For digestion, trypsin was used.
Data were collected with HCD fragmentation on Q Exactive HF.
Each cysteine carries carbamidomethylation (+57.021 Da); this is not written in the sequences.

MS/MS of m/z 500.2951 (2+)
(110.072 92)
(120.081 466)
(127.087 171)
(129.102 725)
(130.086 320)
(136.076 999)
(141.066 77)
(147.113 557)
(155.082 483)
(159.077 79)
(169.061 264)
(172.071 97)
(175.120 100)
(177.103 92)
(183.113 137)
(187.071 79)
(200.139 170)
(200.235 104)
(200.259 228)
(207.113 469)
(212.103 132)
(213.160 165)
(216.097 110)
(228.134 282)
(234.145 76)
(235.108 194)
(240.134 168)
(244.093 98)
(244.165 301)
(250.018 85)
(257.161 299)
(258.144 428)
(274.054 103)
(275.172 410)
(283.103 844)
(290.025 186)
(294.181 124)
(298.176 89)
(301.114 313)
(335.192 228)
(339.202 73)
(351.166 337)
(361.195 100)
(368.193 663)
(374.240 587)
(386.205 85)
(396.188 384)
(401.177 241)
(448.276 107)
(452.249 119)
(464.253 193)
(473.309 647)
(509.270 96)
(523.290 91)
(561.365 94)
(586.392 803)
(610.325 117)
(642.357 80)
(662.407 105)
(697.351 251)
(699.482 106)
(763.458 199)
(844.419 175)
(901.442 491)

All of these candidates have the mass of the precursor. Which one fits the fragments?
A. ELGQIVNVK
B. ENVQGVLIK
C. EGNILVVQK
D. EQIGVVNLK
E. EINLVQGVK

Choice C (EGNILVVQK). Ion matches (b and y): 1 for A, 2 for B, 8 for C, 3 for D and 1 for E.

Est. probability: 0.99
Fragment assignments:
129.102,y(1)-H2O
130.086,y(1)-NH3
147.113,y(1)
159.077,a(2)
169.061,b(2)-H2O
187.071,b(2)
257.161,y(2)-H2O
258.144,y(2)-NH3
275.172,y(2)
283.103,b(3)-H2O
301.114,b(3)
374.240,y(3)
396.188,b(4)-H2O
473.309,y(4)
509.270,b(5)-H2O
586.392,y(5)
699.482,y(6)